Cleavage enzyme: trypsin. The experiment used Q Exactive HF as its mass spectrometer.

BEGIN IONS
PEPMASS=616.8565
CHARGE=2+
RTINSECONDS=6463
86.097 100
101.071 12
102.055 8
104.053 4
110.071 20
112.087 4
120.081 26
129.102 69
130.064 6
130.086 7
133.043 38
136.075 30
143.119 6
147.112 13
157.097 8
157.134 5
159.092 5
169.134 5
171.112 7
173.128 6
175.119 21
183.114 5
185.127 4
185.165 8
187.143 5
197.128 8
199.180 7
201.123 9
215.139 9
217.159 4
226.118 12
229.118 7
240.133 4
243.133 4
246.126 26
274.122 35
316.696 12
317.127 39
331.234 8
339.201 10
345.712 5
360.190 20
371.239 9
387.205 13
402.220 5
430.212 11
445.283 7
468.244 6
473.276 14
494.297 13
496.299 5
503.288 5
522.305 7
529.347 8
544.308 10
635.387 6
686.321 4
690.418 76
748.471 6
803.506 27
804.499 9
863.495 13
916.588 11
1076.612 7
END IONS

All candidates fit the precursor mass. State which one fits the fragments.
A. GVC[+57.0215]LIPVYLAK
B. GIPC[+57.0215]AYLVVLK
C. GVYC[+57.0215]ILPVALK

GVC[+57.0215]LIPVYLAK, labeled A. Tally of matched b and y ions: 11 for A, 2 for B and 4 for C.

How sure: secure
Identified fragments: imm. L/I (86.097), a2 (129.102), y1-NH3 (130.086), imm. C(cam) (133.043), imm. Y (136.075), y1 (147.112), b2 (157.097), LA-CO internal (157.134), PV-CO internal (169.134), LA internal (185.127), PV internal (197.128), y2-NH3 (201.123), C[+57.0215]L-CO internal (246.126), C[+57.0215]L internal (274.122), b3 (317.127), y3 (331.234), y6++ (345.712), PVY internal (360.190), C[+57.0215]LI internal (387.205), a4 (402.220), b4 (430.212), IPVY internal (473.276), y4 (494.297), PVYLA internal (544.308), y6 (690.418), y7 (803.506), y8 (916.588), y9 (1076.612)